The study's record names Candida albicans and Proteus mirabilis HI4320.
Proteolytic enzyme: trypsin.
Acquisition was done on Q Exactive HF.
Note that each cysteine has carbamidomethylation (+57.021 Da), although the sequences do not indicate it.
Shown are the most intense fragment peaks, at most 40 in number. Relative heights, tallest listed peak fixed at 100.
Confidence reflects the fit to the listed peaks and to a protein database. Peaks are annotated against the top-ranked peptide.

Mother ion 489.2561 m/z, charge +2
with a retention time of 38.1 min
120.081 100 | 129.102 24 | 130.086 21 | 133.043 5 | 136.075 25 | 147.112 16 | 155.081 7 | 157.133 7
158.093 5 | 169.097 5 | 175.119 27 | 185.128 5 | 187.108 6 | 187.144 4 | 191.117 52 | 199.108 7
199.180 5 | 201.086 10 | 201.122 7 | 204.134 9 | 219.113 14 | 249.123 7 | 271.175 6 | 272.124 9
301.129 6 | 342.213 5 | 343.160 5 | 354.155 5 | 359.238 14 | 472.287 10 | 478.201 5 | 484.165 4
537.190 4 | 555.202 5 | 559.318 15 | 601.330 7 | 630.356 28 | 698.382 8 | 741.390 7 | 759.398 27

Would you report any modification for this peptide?
No modifications to list.

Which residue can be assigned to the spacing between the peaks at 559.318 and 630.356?
A difference of 71.038 is observed; it matches alanine (A), residue mass 71.037.

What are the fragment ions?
{"y1 +R": 175.12, "y3 +AI": 359.24, "y5 +AE": 559.32, "y6 +A": 630.36, "y7 +E": 759.40, "b2 +AF": 219.11, "y1-NH3": 158.09, "y2-NH3": 271.18, "y3-NH3": 342.21, "y7-H2O": 741.39, "a2": 191.12, "internal AI-CO": 157.13, "internal AI": 185.13, "internal EA": 201.09, "internal EAA": 272.12, "internal AAEA": 343.16, "imm. F": 120.08}

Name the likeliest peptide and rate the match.
AFEAAEAIR
Assignment confidence: almost certain
Lower-ranked matches: -

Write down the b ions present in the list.
b2.

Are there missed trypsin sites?
None were missed.

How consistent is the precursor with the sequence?
The mass error is -0.2 ppm, as the calculated m/z is 489.2562.